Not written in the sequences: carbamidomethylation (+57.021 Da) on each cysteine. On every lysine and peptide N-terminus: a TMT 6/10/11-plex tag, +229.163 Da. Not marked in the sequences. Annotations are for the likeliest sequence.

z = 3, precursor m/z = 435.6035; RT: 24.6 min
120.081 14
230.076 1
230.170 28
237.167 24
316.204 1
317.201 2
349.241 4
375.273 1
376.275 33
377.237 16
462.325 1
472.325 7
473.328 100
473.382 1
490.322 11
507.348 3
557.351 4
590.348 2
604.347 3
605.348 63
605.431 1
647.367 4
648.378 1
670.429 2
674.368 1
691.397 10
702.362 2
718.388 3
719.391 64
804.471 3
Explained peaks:
473.33 → y_2
719.39 → b_4
605.35 → b_3
376.28 → y_1
230.17 → whole tag
237.17 → y_2++
377.24 → b_1
120.08 → immonium F
490.32 → b_2
691.40 → a_4
349.24 → a_1
702.36 → b_4-NH3
462.33 → a_2
230.08 → DN internal
Possible sequences:
* FLDNIPK, 0.99
PTMs: only the fixed ones; Molecular formula: C56[13C]8H103N11[15N]2O15; Calculated monoisotopic mass: 1303.7906 Da; Mass error: -1.5 ppm; Intensity explained: 90%; Cleavages seen: 6 of 6; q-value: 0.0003; Order taken from the database: none

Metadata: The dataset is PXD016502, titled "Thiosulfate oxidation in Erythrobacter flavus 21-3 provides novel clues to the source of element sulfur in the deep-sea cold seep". Material from Qipengyuania flava was analysed. The protease here was trypsin. The spectra come from Q Exactive Plus, and fragmentation was by HCD.